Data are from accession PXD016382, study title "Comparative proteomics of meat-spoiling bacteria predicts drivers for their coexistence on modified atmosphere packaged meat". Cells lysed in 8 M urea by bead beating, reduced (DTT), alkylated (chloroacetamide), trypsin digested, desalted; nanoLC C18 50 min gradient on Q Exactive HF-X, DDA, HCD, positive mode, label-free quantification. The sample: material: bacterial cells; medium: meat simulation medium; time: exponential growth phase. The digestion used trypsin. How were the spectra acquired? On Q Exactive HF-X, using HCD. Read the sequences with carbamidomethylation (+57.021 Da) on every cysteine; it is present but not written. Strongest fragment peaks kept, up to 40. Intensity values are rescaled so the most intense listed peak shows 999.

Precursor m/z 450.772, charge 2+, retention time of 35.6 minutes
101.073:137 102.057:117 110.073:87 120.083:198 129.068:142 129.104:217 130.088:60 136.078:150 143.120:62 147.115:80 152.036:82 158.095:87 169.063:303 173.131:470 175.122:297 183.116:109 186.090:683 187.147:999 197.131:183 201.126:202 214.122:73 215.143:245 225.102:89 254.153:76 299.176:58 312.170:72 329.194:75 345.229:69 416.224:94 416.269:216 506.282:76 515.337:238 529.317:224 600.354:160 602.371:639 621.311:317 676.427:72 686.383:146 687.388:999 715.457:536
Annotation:
  101.07 imm(Q)
  158.10 a2
  169.06 b2-NH3
  175.12 y1
  186.09 b2
  299.18 b3
  345.23 y3
  416.27 y4
  515.34 y5
  602.37 y6
  715.46 y7
Ranking: {"GQLSVAVAR": "99%"}
Formula: C38H69N13O12 | Intensity explained: 36% | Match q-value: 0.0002 | Source protein: RNA polymerase subunit sigma-70 (deoR, A0A1D2LIC1) | Residues: 6-14 | Protein's organism: Brochothrix thermosphacta | Residues whose order the peaks leave open: G1-Q2, V7-A8